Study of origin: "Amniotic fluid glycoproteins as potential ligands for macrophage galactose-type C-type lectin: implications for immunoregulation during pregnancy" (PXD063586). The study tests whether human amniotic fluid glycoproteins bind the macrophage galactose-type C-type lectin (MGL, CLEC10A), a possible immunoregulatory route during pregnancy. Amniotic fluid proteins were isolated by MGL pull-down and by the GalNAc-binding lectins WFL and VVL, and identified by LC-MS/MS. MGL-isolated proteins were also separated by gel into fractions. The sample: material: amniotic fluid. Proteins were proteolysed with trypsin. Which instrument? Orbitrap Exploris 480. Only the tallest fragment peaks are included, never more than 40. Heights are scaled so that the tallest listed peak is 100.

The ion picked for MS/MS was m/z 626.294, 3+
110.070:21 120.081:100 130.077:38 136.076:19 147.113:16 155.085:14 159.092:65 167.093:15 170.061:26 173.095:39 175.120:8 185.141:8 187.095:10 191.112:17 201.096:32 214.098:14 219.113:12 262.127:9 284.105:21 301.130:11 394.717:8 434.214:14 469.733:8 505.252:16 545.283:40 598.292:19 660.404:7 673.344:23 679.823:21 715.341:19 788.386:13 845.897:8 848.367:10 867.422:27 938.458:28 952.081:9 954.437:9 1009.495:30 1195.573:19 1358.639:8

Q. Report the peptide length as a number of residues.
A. Residues: 14.

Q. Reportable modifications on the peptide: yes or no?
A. Yes. On the peptide: carbamidomethylation on H9.

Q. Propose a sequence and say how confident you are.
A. WNFAYWAAH[Carbamidomethyl]QPWSR (confidence 0.90)

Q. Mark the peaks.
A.
imm H 110.070
imm F 120.081
imm Y 136.076
imm W 159.092
y1 175.120
int. FA 219.113
b2-NH3 284.105
b2 301.130
y6^2 434.214
y7^2 469.733
y8^2 505.252
y4 545.283
y9^2 598.292
y5 673.344
y10^2 679.823
y11^2 715.341
y13^2 845.897
y6 867.422
y7 938.458
y8 1009.495
y9 1195.573
y10 1358.639

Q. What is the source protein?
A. Bone marrow proteoglycan (PRG2, P13727), residues 180 to 193.

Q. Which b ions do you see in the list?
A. b2.

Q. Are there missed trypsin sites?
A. No missed sites.

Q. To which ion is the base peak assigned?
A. The ion observed at m/z 120.081 is imm F. It represents the immonium ion of phenylalanine.